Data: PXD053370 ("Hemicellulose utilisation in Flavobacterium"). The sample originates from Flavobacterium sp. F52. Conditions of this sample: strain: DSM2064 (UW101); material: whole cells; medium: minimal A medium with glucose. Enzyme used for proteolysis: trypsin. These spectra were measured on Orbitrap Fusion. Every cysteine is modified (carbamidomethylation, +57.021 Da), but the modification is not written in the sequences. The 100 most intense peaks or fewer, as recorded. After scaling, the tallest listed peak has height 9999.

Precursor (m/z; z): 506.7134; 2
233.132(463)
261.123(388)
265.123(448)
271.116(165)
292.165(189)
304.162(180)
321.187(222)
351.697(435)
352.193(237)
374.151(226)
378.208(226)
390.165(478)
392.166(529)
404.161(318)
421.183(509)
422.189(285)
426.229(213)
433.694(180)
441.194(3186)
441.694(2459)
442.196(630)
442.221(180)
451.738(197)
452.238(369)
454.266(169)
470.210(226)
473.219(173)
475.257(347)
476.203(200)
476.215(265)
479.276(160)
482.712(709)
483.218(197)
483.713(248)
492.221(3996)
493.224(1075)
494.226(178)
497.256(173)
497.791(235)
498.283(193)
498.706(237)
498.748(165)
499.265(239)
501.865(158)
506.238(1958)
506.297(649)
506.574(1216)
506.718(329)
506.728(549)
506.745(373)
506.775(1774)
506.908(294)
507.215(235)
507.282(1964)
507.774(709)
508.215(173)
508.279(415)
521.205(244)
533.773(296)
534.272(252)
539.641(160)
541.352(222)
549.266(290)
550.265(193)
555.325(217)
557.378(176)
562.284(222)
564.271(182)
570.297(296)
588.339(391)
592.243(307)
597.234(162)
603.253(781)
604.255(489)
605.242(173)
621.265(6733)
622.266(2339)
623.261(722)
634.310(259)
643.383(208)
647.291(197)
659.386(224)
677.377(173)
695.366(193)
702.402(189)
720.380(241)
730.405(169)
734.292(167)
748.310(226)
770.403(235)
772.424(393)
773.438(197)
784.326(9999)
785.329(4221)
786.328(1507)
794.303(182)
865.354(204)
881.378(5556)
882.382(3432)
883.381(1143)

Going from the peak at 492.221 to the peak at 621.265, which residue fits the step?
With a residue mass of 129.043, glutamate (E) matches the gap of 129.044.

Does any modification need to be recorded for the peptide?
Negative.

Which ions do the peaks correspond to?
y3 +MDR 421.183 | y4 +A 492.221 | y5 +E 621.265 | y6 +Y 784.326 | y7 +P 881.378 | y7²⁺ 441.194 | b3 +MPY 392.166 | b4 +E 521.205 | b5 +A 592.243 | y3-NH3 404.161 | y5-H2O 603.253 | b3-H2O 374.151 | internal PY 261.123 | internal PYE 390.165 | y3 M+1 422.189 | y7²⁺ M+1 441.694 | y7²⁺ M+2 442.196 | y4 M+1 493.224 | y4 M+2 494.226 | y5-H2O M+1 604.255 | y5 M+1 622.266 | y6 M+1 785.329 | y6 M+2 786.328 | y7 M+1 882.382 | y7 M+2 883.381

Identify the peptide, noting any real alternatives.
1. MPYEAMDR (99%)

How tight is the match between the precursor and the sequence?
Theoretical m/z 506.7150; mass error -3.1 ppm.

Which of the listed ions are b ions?
b3, b4 and b5.